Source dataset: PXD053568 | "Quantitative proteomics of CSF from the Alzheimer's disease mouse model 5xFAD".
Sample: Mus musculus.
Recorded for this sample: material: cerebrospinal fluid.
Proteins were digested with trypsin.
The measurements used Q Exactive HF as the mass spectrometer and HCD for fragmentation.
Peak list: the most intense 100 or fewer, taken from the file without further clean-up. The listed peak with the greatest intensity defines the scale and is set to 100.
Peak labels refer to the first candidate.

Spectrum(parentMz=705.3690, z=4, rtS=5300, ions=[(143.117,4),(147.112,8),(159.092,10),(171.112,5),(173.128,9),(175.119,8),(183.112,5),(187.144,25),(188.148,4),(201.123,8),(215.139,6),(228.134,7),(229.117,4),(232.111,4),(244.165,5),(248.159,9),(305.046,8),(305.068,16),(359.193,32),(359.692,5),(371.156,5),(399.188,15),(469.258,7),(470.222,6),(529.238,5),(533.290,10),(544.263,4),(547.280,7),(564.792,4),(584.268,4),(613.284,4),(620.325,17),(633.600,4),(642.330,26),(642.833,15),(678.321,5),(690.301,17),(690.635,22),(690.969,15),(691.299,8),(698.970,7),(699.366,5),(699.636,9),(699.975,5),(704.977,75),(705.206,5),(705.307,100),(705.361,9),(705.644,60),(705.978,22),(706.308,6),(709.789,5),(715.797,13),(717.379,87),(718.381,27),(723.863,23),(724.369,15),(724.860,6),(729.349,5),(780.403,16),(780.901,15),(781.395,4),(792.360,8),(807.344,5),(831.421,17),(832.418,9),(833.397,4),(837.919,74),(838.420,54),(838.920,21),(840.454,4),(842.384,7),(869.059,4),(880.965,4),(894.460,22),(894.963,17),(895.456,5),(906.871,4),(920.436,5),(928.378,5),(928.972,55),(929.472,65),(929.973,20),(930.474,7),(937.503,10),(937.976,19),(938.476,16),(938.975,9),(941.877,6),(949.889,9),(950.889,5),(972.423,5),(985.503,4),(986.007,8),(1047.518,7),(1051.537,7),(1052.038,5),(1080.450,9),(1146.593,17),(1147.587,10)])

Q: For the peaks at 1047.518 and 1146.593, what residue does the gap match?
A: A difference of 99.075 is observed; it matches valine (V), residue mass 99.068.

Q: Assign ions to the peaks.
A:
  147.11 y1
  173.13 internal-TV-CO
  183.11 internal-TV-H2O
  187.14 internal-TI-CO
  188.15 internal-TI-CO isotope
  201.12 internal-TV
  215.14 internal-TI
  228.13 internal-LN
  229.12 internal-LD
  248.16 y2
  359.19 y7++
  359.69 y7++ isotope
  371.16 internal-PSGE
  470.22 internal-PSGEV
  529.24 internal-HYLD
  533.29 y5
  544.26 b5
  564.79 b11-H2O++
  613.28 b6-H2O
  620.33 y6
  642.33 b12++
  642.83 b12++ isotope
  699.37 y7-H2O
  705.36 parent++++
  717.38 y7
  718.38 y7 isotope
  723.86 b13++
  724.37 b13++ isotope
  780.40 b14++
  780.90 b14++ isotope
  831.42 y8
  832.42 y8 isotope
  833.40 b8
  837.92 b15++
  838.42 b15++ isotope
  838.92 b15++ 2nd isotope
  894.46 b16++
  894.96 b16++ isotope
  928.97 b17-H2O++
  929.47 b17-H2O++ isotope
  929.97 b17-H2O++ 2nd isotope
  930.47 b17-H2O++ 3rd isotope
  937.98 b17++
  938.48 b17++ isotope
  938.98 b17++ 2nd isotope
  985.50 b18-H2O++
  986.01 b18-NH3++
  1047.52 b10
  1051.54 b19++
  1052.04 b19++ isotope
  1146.59 b11
  1147.59 b11 isotope

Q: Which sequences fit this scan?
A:
* RNMAASTTITVHYLDLSLNPSGEVTK: 99%